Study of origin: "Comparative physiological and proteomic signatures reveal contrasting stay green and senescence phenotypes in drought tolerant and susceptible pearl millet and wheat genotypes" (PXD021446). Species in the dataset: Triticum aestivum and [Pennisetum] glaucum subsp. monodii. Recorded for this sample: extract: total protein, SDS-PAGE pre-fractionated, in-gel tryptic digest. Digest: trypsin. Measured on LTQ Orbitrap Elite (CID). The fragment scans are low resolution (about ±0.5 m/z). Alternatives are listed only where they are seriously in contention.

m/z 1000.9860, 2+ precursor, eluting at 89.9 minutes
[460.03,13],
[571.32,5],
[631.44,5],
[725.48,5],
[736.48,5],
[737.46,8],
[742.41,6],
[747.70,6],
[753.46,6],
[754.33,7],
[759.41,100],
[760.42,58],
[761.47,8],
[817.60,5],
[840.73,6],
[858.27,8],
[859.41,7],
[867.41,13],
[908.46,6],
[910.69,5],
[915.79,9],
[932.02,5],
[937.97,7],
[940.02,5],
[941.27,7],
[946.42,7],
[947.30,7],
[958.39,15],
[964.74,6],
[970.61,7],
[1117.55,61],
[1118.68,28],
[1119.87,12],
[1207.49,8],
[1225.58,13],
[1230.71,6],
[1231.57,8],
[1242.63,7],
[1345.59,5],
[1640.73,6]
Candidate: LSLDNNNLDGSVPSDVWR [0.90]
Modifications: none
Precursor error: -1.2 ppm
Neutral mass: 1999.957 Da
Stretches of unproven order: L1-N7, D9-S11, P13-V16, W17-R18
Fragment matches:
m/z 742.41: y6-17
m/z 753.46: b7-18
m/z 754.33: b7-17
m/z 759.41: y6
m/z 760.42: y6+i
m/z 858.27: y7
m/z 867.41: b8-17
m/z 1117.55: y10
m/z 1118.68: y10+i
m/z 1225.58: b12-17
m/z 1230.71: y11
m/z 1242.63: b12
m/z 1640.73: b16